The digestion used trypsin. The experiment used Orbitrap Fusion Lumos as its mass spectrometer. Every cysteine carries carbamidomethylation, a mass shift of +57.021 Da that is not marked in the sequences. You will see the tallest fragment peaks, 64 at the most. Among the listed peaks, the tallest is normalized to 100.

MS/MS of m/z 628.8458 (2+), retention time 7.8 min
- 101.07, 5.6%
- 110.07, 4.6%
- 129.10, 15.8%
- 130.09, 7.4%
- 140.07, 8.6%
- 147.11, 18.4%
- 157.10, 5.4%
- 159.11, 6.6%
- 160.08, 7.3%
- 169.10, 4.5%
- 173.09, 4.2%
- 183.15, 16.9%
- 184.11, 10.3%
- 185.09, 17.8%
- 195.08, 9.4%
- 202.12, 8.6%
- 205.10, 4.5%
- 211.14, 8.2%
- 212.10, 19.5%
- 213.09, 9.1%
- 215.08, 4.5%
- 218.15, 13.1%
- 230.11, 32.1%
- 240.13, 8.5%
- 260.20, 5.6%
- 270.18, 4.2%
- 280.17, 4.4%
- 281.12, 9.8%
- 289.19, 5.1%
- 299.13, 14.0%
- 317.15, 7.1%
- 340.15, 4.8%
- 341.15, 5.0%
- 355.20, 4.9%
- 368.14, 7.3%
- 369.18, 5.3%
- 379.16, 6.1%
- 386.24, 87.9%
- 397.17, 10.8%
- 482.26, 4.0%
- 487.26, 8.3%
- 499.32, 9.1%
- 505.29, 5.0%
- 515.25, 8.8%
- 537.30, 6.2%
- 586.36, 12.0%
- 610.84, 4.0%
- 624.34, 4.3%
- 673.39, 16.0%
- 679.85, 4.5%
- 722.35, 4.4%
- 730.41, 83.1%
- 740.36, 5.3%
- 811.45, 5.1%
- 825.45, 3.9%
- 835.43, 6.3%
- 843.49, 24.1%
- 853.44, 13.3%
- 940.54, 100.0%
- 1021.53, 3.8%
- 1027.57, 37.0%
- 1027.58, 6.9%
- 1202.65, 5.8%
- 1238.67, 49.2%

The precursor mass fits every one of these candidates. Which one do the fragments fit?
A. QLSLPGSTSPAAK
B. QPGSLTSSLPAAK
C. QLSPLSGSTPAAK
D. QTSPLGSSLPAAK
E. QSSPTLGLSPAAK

Answer: D (QTSPLGSSLPAAK). How many b and y ions match? 4 for A, 7 for B, 4 for C, 13 for D and 5 for E.

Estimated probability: 99%
Marked peaks: y10 (940.54) | y4 (386.24) | y8 (730.41) | b2 (230.11) | y9 (843.49) | b2-H2O (212.10) | y1 (147.11) | internal SP (185.09) | internal PL-CO (183.15) | y7 (673.39) | y1-H2O (129.10) | b3-H2O (299.13) | b9-H2O (853.44) | y2 (218.15) | y6 (586.36) | b4-NH3 (397.17) | y5 (499.32) | b2-NH3 (213.09) | a2 (202.12) | internal PAA (240.13) | internal PL (211.14) | y1-NH3 (130.09) | b3 (317.15) | y11 (1027.58) | a1 (101.07) | internal SP-CO (157.10) | b8-H2O (740.36) | y3 (289.19) | y11-H2O²⁺ (505.29) | internal SPLG (355.20) | internal PA (169.10) | b11-H2O (1021.53)